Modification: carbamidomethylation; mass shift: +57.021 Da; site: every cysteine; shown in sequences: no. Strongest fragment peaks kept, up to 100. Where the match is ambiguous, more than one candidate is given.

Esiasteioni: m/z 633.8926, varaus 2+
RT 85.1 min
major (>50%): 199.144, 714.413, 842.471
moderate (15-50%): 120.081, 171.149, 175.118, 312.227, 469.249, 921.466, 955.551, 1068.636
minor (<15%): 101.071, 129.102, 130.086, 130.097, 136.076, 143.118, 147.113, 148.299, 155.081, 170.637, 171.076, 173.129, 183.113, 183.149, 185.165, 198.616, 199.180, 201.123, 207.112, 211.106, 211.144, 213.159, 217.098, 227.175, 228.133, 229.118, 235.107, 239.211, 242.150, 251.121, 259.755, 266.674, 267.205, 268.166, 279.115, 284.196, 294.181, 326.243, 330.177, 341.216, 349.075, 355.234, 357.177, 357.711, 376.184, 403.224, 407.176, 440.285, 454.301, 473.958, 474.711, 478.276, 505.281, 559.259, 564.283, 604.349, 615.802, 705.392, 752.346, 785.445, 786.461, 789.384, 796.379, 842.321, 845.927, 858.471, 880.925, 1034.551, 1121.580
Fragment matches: y1 175.12, y3 403.22, y6 714.41, y6++ 357.71, y7 785.45, y8 842.47, y9 955.55, y9++ 478.28, y10 1068.64, b2 199.14, b3 312.23, a2 171.15, internal PL-CO 183.15, internal VL-CO 185.17, internal LL-CO 199.18, internal LD-CO 201.12, internal PL 211.14, internal VL 213.16, internal LL 227.18, internal LD 229.12, internal LGA 242.15, internal LLG 284.20, internal VLL 326.24, internal LLGA 355.23
Likeliest peptide: VVLLGAPLTLDR (confidence 99%)
Modifications: none | Formula: C58H103N15O16 | Monoisotopic mass: 1265.7707 Da | Intensity explained: 62% | Cleavages seen: 7 of 11 | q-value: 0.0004 | Neutral mass: 1265.771 Da

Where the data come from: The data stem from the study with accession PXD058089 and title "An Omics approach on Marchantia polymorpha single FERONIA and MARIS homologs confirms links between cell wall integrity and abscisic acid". Origin (species): Marchantia polymorpha. The protein sample was treated with trypsin for digestion. Instrument: Q Exactive Plus; fragmentation: HCD.